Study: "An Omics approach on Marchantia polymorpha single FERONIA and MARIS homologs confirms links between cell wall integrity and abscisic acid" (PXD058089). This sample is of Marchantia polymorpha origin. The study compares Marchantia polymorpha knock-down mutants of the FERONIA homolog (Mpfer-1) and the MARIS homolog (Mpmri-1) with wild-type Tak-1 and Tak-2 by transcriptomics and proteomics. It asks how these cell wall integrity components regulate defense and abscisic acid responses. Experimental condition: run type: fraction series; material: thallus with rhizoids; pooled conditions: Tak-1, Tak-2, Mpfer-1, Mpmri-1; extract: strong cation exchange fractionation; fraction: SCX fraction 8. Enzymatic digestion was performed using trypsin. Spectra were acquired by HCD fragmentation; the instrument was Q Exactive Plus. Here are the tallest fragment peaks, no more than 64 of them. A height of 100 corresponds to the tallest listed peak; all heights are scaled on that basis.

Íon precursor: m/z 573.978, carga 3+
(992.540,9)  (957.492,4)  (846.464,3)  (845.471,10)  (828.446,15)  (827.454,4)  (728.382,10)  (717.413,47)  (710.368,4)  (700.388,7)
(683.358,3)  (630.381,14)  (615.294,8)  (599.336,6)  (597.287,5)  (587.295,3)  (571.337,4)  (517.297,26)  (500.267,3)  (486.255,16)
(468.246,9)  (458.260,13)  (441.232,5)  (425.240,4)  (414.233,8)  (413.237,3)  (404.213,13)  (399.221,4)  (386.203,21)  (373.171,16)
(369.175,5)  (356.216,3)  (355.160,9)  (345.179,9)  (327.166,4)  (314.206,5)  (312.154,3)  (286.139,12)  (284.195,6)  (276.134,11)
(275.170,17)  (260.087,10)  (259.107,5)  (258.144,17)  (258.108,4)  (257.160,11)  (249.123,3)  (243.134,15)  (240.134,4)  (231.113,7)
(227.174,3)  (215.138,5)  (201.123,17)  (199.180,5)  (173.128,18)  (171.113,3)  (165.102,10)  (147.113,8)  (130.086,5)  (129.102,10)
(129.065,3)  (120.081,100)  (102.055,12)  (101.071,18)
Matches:
- LSDGLLEFQSLLEQK - 99%
Elemental formula: C77H126N18O26
Explained intensity: 87%
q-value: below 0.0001
Order not shown by the fragments: L1-S2, D3-G4
Identified fragments:
ion	m/z
y1	147.113
y2	275.170
y3	404.213
y4	517.297
y5	630.381
y6	717.413
y7	845.471
y8	992.540
b2	201.123
b4	373.171
b5	486.255
b6	599.336
b7	728.382
y1-H2O	129.102
y1-NH3	130.086
y2-H2O	257.160
y2-NH3	258.144
y3-H2O	386.203
y4-NH3	500.267
y6-NH3	700.388
y7-H2O	827.454
y7-NH3	828.446
y7-H2O++	414.233
b4-H2O	355.160
b5-H2O	468.246
b7-H2O	710.368
a2	173.128
a4	345.179
a5	458.260
int GL	171.113
int LL-CO	199.180
int LE-CO	215.138
int LL	227.174
int LE	243.134
int EQ	258.108
int SDG	260.087
int FQ	276.134
int GLL	284.195
int DGL	286.139
int SLL	314.206
int LLE	356.216
int DGLL	399.221
int GLLE	413.237
imm Q	101.071
imm E	102.055
imm F	120.081